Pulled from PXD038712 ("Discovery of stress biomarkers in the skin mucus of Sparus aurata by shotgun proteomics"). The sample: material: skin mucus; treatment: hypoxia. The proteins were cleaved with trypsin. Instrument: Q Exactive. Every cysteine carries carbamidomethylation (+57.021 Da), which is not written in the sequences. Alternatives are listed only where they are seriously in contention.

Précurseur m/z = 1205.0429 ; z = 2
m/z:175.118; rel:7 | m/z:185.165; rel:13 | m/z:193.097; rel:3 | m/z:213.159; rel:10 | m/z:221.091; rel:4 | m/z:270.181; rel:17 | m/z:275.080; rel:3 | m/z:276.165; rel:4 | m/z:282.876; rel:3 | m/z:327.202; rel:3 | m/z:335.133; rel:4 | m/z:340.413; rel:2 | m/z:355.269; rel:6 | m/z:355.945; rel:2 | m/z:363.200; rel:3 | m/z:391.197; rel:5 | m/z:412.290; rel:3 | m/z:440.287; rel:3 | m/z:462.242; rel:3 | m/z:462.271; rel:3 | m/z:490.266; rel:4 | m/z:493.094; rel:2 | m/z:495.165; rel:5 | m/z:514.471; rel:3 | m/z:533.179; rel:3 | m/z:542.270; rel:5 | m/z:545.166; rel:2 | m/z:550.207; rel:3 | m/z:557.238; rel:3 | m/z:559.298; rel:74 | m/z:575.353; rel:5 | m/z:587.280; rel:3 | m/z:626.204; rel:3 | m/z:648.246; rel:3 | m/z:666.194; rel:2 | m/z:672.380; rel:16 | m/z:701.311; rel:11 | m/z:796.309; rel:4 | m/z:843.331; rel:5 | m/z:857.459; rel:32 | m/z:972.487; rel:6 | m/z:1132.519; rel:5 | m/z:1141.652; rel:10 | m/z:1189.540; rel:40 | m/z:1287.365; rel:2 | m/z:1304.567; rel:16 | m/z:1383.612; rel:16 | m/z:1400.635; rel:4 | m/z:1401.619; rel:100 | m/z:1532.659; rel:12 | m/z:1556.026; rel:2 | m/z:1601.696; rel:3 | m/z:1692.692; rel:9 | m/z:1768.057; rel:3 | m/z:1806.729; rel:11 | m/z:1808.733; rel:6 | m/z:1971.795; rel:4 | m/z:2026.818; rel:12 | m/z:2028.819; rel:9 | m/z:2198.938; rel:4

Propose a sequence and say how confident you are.
IVGIGYNCMPN[Deamidated]GCDGQLPWTR
Estimated confidence: 99%

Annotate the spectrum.
1401.62 → y12
559.30 → y4
1189.54 → y10
857.46 → y7
270.18 → b3
1383.61 → y12-H2O
1304.57 → y11
672.38 → y5
185.17 → a2
1532.66 → y13
2026.82 → y17
701.31 → y12²⁺
1806.73 → y15
213.16 → b2
1692.69 → y14
175.12 → y1
972.49 → y8
542.27 → y4-NH3
1132.52 → y9
495.17 → GYNC internal
391.20 → GIGY internal
276.17 → y2
221.09 → GY internal
335.13 → GYN internal
327.20 → VGIG internal
193.10 → GY-CO internal
440.29 → b5
412.29 → a5
462.24 → y3
275.08 → NC internal
545.17 → PN[Deamidated]GCD internal

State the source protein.
Deoxycytidylate deaminase (A0A671VWI1), residues 26 to 46 (shared; other genes: 1).

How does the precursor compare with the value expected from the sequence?
From the calculated m/z, 1205.0429, an error of 0.0 ppm follows.

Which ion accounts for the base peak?
The peak at m/z 1401.619 comes from y12, that is, the last 12 residues (PNGCDGQLPWTR), charge 1+.

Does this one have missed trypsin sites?
There are none.